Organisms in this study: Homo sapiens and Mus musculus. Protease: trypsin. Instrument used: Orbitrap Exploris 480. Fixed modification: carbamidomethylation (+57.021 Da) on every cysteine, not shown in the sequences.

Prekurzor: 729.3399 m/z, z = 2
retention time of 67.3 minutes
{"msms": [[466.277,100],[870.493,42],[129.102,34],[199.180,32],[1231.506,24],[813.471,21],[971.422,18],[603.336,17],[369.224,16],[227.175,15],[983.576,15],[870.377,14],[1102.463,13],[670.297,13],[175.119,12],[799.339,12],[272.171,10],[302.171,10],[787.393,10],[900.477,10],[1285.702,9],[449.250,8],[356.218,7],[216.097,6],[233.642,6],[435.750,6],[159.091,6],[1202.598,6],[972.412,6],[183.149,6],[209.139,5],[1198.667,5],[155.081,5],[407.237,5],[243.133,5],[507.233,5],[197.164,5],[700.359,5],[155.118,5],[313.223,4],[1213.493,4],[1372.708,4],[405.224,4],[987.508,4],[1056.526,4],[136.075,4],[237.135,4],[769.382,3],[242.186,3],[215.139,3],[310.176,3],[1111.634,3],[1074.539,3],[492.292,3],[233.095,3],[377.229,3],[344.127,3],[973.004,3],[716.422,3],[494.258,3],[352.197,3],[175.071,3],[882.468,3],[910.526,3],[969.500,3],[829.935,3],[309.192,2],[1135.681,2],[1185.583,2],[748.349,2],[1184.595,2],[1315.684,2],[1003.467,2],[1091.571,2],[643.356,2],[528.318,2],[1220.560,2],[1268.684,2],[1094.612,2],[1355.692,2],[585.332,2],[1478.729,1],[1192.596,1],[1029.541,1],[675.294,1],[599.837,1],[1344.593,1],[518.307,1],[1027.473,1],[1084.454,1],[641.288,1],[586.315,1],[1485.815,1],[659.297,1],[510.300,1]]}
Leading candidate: LIEMTAEYACTR [0.99]
Mods: only the fixed ones
Chemical formula: C61H100N16O21S2
Precursor error: -2.6 ppm
Share of listed intensity explained: 25%
Backbone bonds with an ion: 9 of 11
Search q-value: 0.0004
Species: Homo sapiens
Observed mass: 1456.665 Da
Peak labels: 136.075 is imm(Y), 175.119 is y1+, 199.180 is a2+, 227.175 is b2+, 356.218 is b3+, 507.233 is y4+, 670.297 is y5+, 799.339 is y6+, 870.377 is y7+, 971.422 is y8+, 1084.454 is y9-H2O+, 1102.463 is y9+, 1213.493 is y10-H2O+, 1231.506 is y10+, 1344.593 is y11+
Likely also present: KLASQGDSISSQLGPIHPPPR, 3+, precursor 729.06. Ions: 242.186 is b2+, 272.171 is y2+, 313.223 is b3+, 369.224 is y3+, 466.277 is y4+, 585.332 is b6+, 603.336 is y5+, 700.359 is b7+, 716.422 is y6+, 787.393 is b8+, 813.471 is y7+, 870.493 is y8+, 900.477 is b9+, 983.576 is y9+, 987.508 is b10+, 1074.539 is b11+, 1111.634 is y10+, 1198.667 is y11+, 1202.598 is b12+, 1285.702 is y12+, 1315.684 is b13+, 1372.708 is b14+, 1485.815 is y14+